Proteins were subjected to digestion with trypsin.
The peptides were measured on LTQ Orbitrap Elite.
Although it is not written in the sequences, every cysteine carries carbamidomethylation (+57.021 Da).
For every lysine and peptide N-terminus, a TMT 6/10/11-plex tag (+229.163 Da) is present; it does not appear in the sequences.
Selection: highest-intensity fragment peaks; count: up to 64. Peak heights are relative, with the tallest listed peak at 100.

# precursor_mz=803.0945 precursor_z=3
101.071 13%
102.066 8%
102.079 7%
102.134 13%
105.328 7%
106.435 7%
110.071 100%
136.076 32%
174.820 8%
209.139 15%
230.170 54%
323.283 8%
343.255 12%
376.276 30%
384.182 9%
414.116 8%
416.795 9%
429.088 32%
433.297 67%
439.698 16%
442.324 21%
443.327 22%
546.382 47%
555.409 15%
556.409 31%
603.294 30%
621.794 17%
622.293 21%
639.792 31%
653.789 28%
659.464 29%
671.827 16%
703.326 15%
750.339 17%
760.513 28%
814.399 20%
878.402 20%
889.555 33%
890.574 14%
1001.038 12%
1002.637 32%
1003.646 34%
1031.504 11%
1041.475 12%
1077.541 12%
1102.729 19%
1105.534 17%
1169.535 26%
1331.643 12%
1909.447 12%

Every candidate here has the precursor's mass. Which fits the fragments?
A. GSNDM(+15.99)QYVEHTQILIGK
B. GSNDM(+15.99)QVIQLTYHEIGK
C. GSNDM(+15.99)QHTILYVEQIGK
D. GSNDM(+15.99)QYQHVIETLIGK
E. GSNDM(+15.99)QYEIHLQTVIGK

D, GSNDM(+15.99)QYQHVIETLIGK. Matched b and y ions stand at 7 for A, 6 for B, 7 for C, 10 for D and 6 for E.

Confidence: 99%
Marked peaks: imm(Q) = 101.07, imm(H) = 110.07, imm(Y) = 136.08, cleaved tag = 230.17, y1 = 376.28, y2 = 433.30, y3 = 546.38, b4 = 603.29, b9^2+ = 653.79, y4 = 659.46, b10^2+ = 703.33, y5 = 760.51, y6 = 889.56, y7 = 1002.64, y7 isotope = 1003.65